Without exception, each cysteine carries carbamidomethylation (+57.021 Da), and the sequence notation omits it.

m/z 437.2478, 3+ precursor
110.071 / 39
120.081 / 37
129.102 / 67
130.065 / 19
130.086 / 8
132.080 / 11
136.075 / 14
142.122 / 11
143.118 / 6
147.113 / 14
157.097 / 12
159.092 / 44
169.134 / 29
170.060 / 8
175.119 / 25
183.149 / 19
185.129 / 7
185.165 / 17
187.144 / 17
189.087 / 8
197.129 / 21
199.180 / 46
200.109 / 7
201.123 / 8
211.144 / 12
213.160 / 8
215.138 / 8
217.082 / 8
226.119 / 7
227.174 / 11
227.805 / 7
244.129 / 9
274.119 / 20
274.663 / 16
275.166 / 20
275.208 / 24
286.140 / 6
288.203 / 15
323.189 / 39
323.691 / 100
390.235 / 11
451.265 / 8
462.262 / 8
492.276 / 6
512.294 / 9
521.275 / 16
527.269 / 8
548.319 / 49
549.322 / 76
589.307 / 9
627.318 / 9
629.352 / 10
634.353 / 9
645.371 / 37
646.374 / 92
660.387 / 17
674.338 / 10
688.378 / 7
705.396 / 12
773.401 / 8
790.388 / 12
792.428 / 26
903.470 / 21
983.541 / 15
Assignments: 110.071 is immonium H; 175.119 is y1+; 903.470 is y7+; 183.149 is a2+; 136.075 is immonium Y; 211.144 is b2+; 790.388 is y6+; 627.318 is y5+; 512.294 is y4+; 200.109 is y3++
Proposed peptides:
1. LPPVLYDIHSR	good
Modified residues: none
Matched intensity: 13%
Bonds covered: 7 of 10
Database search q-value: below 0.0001
Organism: Mus musculus
Precursor neutral mass: 1308.722 Da
Order not fixed by the main ion series: L1-P2, P3-V4, H9-S10
Likely also present: LTDWSALMDKK/3 at m/z 436.56, with 147.113 is y1+; 215.138 is b2+; 275.208 is y2+; 390.235 is y3+; 521.275 is y4+; 705.396 is y6+; 792.428 is y7+

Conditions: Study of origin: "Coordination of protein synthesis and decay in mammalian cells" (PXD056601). The sample originates from Mus musculus. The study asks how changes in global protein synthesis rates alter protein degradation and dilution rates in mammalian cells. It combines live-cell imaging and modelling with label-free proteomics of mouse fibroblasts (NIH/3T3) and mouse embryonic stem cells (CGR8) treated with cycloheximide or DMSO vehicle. Proteins were digested with trypsin. Data were collected with HCD fragmentation on Orbitrap Exploris 480.